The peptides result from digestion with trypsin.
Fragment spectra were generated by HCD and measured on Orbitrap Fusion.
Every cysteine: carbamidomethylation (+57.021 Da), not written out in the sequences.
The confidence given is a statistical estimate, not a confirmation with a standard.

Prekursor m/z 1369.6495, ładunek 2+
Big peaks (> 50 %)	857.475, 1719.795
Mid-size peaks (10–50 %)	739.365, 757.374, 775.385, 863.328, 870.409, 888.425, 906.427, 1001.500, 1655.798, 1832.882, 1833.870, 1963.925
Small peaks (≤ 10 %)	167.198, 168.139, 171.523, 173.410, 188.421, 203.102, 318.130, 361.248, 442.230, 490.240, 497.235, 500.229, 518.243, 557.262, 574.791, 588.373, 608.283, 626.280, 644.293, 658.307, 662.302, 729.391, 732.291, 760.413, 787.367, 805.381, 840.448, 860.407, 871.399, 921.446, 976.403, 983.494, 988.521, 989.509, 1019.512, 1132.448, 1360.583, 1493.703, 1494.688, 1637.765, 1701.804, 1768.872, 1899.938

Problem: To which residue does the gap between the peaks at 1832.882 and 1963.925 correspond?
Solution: A gap of 131.043 fits methionine (M), residue mass 131.040.

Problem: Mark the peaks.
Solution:
361.248: y3 +TIK
588.373: y5 +NI
857.475: y8 +PGD
988.521: y9 +M
1493.703: y14
1719.795: y16 +PE
860.407: y16 2+
1832.882: y17 +L
1963.925: y18 +M
203.102: b2 +TT
318.130: b3 +D
518.243: b5 +VT
662.302: b7 +GS
775.385: b8 +I
906.427: b9 +M
1019.512: b10 +L
840.448: y8-NH3
1655.798: y16-CH4SO
557.262: b6-H2O
644.293: b7-H2O
757.374: b8-H2O
1001.500: b10-H2O
497.235: int PGDNI

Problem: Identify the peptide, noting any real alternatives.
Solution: TTDVTGSIMLPEGTEM[+15.9949]AMPGDNITIK
Confidence in the match: 98%

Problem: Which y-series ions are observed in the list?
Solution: y3, y5, y8, y9, y14, y16, y17 and y18.

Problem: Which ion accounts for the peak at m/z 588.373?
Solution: For m/z 588.373, the assignment is y5: the last 5 residues (NITIK), charge 1+.